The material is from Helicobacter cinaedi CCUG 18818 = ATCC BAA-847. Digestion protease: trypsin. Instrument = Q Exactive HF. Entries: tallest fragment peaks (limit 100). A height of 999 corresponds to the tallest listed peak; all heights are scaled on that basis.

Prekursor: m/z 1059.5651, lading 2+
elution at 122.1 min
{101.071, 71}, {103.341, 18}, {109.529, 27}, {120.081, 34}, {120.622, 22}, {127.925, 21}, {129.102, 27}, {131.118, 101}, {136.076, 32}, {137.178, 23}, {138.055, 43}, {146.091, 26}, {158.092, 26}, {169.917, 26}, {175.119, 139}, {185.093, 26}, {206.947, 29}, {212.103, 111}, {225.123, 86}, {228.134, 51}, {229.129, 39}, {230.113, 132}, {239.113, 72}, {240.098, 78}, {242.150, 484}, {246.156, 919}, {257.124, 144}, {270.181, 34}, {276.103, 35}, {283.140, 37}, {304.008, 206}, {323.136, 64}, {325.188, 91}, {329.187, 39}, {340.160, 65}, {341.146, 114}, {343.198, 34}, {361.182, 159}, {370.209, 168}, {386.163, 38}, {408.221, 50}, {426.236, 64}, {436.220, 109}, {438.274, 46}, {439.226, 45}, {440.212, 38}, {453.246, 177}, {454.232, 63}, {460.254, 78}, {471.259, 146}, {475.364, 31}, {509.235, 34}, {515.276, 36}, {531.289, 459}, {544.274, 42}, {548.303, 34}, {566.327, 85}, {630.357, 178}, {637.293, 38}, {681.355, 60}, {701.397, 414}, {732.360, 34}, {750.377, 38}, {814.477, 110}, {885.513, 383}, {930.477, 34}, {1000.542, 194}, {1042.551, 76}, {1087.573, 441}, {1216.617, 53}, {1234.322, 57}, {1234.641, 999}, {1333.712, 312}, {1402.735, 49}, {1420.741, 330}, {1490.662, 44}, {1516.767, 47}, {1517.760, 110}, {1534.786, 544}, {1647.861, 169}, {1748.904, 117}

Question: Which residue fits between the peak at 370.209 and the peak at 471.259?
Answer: The gap is 101.050, which matches threonine (T), residue mass 101.048.

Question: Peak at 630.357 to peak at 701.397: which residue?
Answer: With a residue mass of 71.037, alanine (A) matches the gap of 71.040.

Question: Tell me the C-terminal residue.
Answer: R (arginine).

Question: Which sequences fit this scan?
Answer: IQQTLNSVFSDAIAVAVDAR
Confidence: 0.99
Competing matches: none

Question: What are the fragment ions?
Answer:
101.071: imm(Q)
120.081: imm(F)
158.092: y1-NH3
175.119: y1
212.103: internal-QT-H2O
225.123: b2-NH3
228.134: internal-LN
229.129: y2-NH3
230.113: internal-QT
242.150: b2
246.156: y2
257.124: internal-QQ
270.181: internal-VAV
325.188: internal-QTL-H2O
343.198: internal-QTL
361.182: y3
370.209: b3
453.246: b4-H2O
454.232: b4-NH3
460.254: y4
471.259: b4
531.289: y5
566.327: b5-H2O
630.357: y6
681.355: b6-NH3
701.397: y7
814.477: y8
885.513: y9
930.477: y18-NH3 2+
1000.542: y10
1087.573: y11
1234.641: y12
1333.712: y13
1402.735: y14-H2O
1420.741: y14
1516.767: y15-H2O
1517.760: y15-NH3
1534.786: y15
1647.861: y16
1748.904: y17

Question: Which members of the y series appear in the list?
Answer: y1, y2, y3, y4, y5, y6, y7, y8, y9, y10, y11, y12, y13, y14, y15, y16 and y17.